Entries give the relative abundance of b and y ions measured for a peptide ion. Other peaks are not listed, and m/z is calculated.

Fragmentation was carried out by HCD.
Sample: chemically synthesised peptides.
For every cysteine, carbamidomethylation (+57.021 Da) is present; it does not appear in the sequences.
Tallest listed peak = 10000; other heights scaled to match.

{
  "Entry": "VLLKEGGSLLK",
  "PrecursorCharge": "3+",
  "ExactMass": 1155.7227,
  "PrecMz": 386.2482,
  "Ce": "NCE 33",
  "peaks": [[147.113, 3101, "y1"], [213.160, 1100, "b2"], [260.197, 2100, "y2"], [373.281, 600, "y3"], [416.250, 3501, "y8 2+"], [460.313, 500, "y4"], [472.792, 1300, "y9 2+"], [517.334, 600, "y5"], [574.356, 4099, "y6"], [703.398, 10000, "y7"], [831.493, 4500, "y8"], [944.578, 500, "y9"]]
}

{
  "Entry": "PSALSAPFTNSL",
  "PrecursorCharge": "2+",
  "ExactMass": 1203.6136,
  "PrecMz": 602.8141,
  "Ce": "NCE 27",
  "peaks": [[132.102, 6699, "y1"], [185.092, 1000, "b2"], [219.134, 4800, "y2"], [256.129, 2700, "b3"], [369.213, 3301, "b4"], [456.245, 2100, "b5"], [527.282, 8101, "b6"], [678.346, 10000, "y6"], [749.383, 2600, "y7"], [771.404, 3000, "b8"], [872.451, 3101, "b9"], [986.494, 2700, "b10"]]
}

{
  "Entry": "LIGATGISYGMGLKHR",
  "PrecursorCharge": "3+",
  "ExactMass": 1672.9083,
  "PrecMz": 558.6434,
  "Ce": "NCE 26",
  "peaks": [[175.119, 300, "y1"], [227.175, 1100, "b2"], [284.197, 400, "b3"], [312.178, 300, "y2"], [524.771, 300, "y9 2+"], [581.313, 200, "y10 2+"], [609.824, 800, "y11 2+"], [660.348, 1500, "y12 2+"], [695.867, 500, "y13 2+"], [724.377, 10000, "y14 2+"], [780.919, 800, "y15 2+"], [798.440, 400, "y7"], [961.504, 200, "y8"], [1048.536, 600, "y9"]]
}